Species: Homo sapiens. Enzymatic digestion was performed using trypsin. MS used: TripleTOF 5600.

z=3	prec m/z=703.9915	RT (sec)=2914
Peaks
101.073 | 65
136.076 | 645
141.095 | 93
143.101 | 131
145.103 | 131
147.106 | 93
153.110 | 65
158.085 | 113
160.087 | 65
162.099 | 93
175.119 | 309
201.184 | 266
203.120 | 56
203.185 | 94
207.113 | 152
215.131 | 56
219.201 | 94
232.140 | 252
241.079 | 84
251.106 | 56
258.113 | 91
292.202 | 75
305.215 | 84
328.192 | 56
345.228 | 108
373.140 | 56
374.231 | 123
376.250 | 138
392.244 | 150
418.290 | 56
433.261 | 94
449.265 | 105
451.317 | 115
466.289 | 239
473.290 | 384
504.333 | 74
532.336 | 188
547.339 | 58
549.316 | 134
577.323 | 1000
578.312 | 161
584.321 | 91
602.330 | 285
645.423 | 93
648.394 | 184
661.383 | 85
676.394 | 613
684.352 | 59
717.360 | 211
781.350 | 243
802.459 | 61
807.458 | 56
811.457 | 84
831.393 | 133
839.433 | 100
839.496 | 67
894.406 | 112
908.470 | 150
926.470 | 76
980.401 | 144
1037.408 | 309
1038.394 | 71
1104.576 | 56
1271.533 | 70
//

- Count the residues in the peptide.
  Residue count: 17.

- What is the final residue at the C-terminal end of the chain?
  Arginine, written R.

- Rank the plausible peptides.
  (+304.21)-SGQVYSFGC(+45.99)NDEGALGR [very strong, 99%]

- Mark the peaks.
  imm(Y) at 136.076, y1 at 175.119, y2 at 232.140, intact tag at 305.215, y3-NH3 at 328.192, y3 at 345.228, b1 at 392.244, b2 at 449.265, y5 at 473.290, b3 at 577.323, y6-H2O at 584.321, y6 at 602.330, b4 at 676.394, y7 at 717.360, y8 at 831.393, b6-H2O at 908.470, b6 at 926.470, y9 at 980.401, y10 at 1037.408, y12 at 1271.533

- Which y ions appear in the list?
  y1, y2, y3, y5, y6, y7, y8, y9, y10 and y12.

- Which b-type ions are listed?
  b1, b2, b3, b4 and b6.